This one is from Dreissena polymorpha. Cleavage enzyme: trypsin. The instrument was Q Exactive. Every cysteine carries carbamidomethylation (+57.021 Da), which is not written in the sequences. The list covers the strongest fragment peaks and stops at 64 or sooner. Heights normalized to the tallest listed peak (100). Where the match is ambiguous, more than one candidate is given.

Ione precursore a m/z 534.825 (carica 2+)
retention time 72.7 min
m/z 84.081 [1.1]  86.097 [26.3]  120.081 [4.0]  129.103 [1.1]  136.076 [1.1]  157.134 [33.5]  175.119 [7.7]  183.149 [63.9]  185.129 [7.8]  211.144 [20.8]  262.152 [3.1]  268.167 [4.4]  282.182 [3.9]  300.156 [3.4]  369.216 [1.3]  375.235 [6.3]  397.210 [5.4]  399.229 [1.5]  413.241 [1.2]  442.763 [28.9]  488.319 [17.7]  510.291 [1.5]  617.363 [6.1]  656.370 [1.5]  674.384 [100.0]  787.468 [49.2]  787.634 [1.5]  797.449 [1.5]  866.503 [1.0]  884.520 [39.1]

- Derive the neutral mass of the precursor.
  Evaluating 2 × (m/z − 1.00728) gives 1067.635 Da.

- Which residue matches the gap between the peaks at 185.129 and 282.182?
  It works out to 97.053, which fits proline (P) (residue mass 97.053).

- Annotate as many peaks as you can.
  immonium L/I 86.097
a2 157.134
y1 175.119
int(LP-CO) 183.149
b2 185.129
int(LP) 211.144
y2 262.152
int(PLG) 268.167
b3 282.182
int(LGE) 300.156
y3 375.235
int(PLGE) 397.210
int(LGEI) 413.241
y8^2+ 442.763
y4 488.319
int(PLGEI) 510.291
y5 617.363
y6-H2O 656.370
y6 674.384
y7 787.468
y8-H2O 866.503
y8 884.520

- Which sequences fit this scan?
  ALPLGEILSR - high, 99%